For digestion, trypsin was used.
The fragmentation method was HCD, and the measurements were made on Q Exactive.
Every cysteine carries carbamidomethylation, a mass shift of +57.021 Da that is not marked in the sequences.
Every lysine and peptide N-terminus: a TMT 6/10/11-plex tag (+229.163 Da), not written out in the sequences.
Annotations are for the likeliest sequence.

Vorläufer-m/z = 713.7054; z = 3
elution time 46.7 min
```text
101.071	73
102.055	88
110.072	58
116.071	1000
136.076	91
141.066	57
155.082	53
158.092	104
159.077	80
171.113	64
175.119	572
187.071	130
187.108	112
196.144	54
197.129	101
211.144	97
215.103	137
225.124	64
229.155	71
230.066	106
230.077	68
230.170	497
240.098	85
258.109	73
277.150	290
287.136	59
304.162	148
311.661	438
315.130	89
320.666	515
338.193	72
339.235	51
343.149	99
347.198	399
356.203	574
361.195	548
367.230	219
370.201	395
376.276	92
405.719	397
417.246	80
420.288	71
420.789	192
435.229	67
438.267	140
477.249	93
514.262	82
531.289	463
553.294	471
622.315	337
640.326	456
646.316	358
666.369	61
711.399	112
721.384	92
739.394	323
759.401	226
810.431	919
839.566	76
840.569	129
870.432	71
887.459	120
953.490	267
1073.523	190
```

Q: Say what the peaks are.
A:
175.119 y1 +R
304.162 y2 +Q[+0.9840]
417.246 y3 +L
531.289 y4 +N
646.316 y5 +D
759.401 y6 +I
887.459 y7 +Q
1073.523 y9 +GE
367.230 b1 +H
438.267 b2 +A
553.294 b3 +D
277.150 b3(2+)
953.490 b7
477.249 b7(2+)
158.092 y1-17
287.136 y2-17
514.262 y4-17
870.432 y7-17
435.229 y7-18(2+)
339.235 a1
315.130 int GEQ
101.071 immonium Q
102.055 immonium E
110.072 immonium H
230.170 intact tag

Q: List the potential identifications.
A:
1. HADTVAELGEQIDNLQ[+0.9840]R: confident, 98%

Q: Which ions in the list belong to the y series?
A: y1, y2, y3, y4, y5, y6, y7 and y9.

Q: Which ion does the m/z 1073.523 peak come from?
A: That's y9 at m/z 1073.523, in other words the last 9 residues (GEQIDNLQR), charge 1+.

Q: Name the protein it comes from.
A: Myosin, heavy polypeptide 13, skeletal muscle (Myh13, B1AR69), residues 1200 to 1216.

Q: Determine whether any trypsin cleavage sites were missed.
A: None.